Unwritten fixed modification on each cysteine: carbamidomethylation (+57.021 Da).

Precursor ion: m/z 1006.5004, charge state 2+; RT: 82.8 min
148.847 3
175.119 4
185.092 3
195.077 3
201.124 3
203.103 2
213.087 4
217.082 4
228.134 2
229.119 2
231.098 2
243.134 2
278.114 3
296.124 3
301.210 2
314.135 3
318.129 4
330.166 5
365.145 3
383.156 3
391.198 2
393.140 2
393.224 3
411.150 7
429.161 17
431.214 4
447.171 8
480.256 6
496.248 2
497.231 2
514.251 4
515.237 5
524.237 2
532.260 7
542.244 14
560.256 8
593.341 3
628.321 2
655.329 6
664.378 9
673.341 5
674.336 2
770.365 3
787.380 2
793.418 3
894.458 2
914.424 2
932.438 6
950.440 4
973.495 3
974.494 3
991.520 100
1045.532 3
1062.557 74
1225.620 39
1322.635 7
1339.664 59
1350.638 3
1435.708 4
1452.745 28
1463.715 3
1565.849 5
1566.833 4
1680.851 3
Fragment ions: 175.119 = y1+, 393.224 = y3+, 480.256 = y4+, 593.341 = y5+, 664.378 = y6+, 793.418 = y7+, 894.458 = y8+, 991.520 = y9+, 1062.557 = y10+, 1225.620 = y11+, 1339.664 = y12+, 1452.745 = y13+, 1680.851 = y15+, 231.098 = b2+, 447.171 = b4+, 560.256 = b5+, 673.341 = b6+, 787.380 = b7+, 950.440 = b8+, 974.494 = y9-NH3+, 1045.532 = y10-NH3+, 1322.635 = y12-NH3+, 1435.708 = y13-NH3+, 213.087 = b2-H2O+, 314.135 = b3-H2O+, 429.161 = b4-H2O+, 542.244 = b5-H2O+, 655.329 = b6-H2O+, 932.438 = b8-H2O+, 203.103 = a2+, 532.260 = a5+, 201.124 = int LS, 217.082 = int TD, 228.134 = int LN, 229.119 = int DL, 278.114 = int NY, 318.129 = int TTD, 330.166 = int TDL, 391.198 = int LNY, 431.214 = int TTDL
Sequence: ETTDLLNYAPTEALSAFR
Certainty: 0.99
Formula: C89H138N22O31
Precursor error: -1.8 ppm
Bond coverage: 15 of 17
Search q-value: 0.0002
Observed mass: 2010.986 Da

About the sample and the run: The sample material stems from Segatella baroniae B14. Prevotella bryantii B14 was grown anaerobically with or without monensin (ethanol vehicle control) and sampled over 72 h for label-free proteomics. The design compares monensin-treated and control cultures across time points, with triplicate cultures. Recorded for this sample: strain: B14; material: cells; medium: M2-B. Digestion was done with trypsin. Tandem mass spectra were obtained on Q Exactive HF by means of HCD fragmentation.